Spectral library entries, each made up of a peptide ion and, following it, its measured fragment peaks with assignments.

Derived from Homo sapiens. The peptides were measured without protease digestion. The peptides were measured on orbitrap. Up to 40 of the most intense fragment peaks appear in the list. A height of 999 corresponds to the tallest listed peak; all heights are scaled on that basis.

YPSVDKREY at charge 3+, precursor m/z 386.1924
[110.071, 111]
[119.049, 40]
[120.081, 256]
[127.087, 142]
[129.102, 198]
[133.086, 101]
[136.076, 631] <immonium Y>
[147.044, 41]
[157.097, 41]
[159.092, 40]
[159.113, 44]
[175.977, 53]
[185.165, 125]
[201.992, 101]
[223.108, 73]
[250.014, 47]
[257.124, 42]
[311.146, 60]
[378.977, 56]
[411.247, 44]
[427.713, 50]
[595.320, 113] <y4>
[600.346, 77]
[633.373, 46]
[690.352, 41] <b6>
[710.345, 57] <y5>
[748.399, 60]
[752.368, 127]
[820.397, 58]
[837.421, 55]
[853.416, 341]
[896.446, 94] <y7>
[950.468, 111]
[1000.484, 358]
[1005.578, 113]
[1084.658, 267]
[1134.673, 67]
[1214.699, 167]
[1231.726, 999]
[1328.779, 84]
Match confidence: firm, 98%

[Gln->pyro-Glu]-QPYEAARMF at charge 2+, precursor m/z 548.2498
[110.071, 137]
[120.081, 999] <immonium F>
[129.102, 135]
[132.102, 55]
[133.086, 74]
[136.076, 549] <immonium Y>
[166.086, 160] <y1>
[181.097, 141] <a2>
[183.149, 187]
[191.118, 97]
[209.092, 108] <b2>
[211.144, 108]
[219.113, 90]
[226.119, 56]
[229.165, 70]
[245.186, 47]
[293.113, 52] <int(YE)>
[298.159, 69] <y5^2+>
[298.661, 74]
[311.167, 46]
[320.173, 55]
[320.673, 74]
[369.198, 66]
[407.243, 83]
[441.236, 169]
[524.265, 83] <y4>
[595.304, 330] <y5>
[612.345, 58]
[621.326, 58]
[622.328, 245]
[639.336, 106]
[716.249, 117]
[724.343, 138] <y6>
[754.411, 61]
[799.377, 52] <b7>
[821.477, 76]
[822.481, 288]
[850.475, 197]
[887.407, 96] <y7>
[935.567, 77]
Match confidence: firm, 99%

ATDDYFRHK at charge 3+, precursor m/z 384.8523
[110.060, 136]
[110.071, 503] <immonium H>
[120.081, 162] <immonium F>
[129.066, 114]
[129.102, 469] <y1-H2O>
[130.086, 275] <y1-NH3>
[136.076, 999] <immonium Y>
[145.097, 368] <a2>
[147.113, 165] <y1>
[171.076, 202]
[173.092, 136] <b2>
[175.119, 191]
[185.055, 141]
[189.087, 164] <int(TD-CO)>
[217.082, 130] <int(TD)>
[251.103, 135]
[261.228, 137]
[266.161, 126] <y2-H2O>
[284.172, 167] <y2>
[304.177, 122] <int(FR)>
[332.109, 144] <int(TDD)>
[426.217, 126]
[440.273, 145] <y3>
[459.246, 115]
[525.284, 190]
[526.288, 414]
[587.340, 608] <y4>
[622.310, 149]
[637.320, 178]
[654.345, 272]
[697.295, 199]
[728.393, 165]
[732.392, 240]
[750.403, 667] <y5>
[825.444, 323]
[847.419, 221] <y6-H2O>
[852.362, 124]
[865.430, 690] <y6>
[980.458, 321] <y7>
[1179.664, 175]
Match confidence: firm, 99%

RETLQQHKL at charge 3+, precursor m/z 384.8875
[110.071, 999] <immonium H>
[111.044, 103]
[129.055, 102]
[129.102, 430]
[132.102, 194] <y1>
[133.086, 370]
[173.081, 667]
[177.112, 141]
[217.107, 106]
[225.043, 117]
[248.114, 106]
[249.099, 224]
[260.197, 165] <y2>
[266.162, 221]
[286.151, 273] <b2>
[288.203, 117]
[343.173, 164]
[359.203, 348] <a3>
[367.197, 244]
[369.188, 171] <b3-H2O>
[377.157, 125]
[387.199, 873] <b3>
[397.256, 136] <y3>
[401.287, 153]
[425.263, 146]
[472.288, 360] <a4>
[500.283, 300] <b4>
[505.251, 111]
[517.309, 117]
[538.346, 241]
[628.341, 175] <b5>
[636.347, 243] <y5-NH3>
[740.452, 312]
[867.474, 279]
[884.483, 155]
[902.509, 191]
[993.561, 257]
[1022.541, 103]
[1038.591, 381]
[1152.646, 319] <parent>
Match confidence: firm, 99%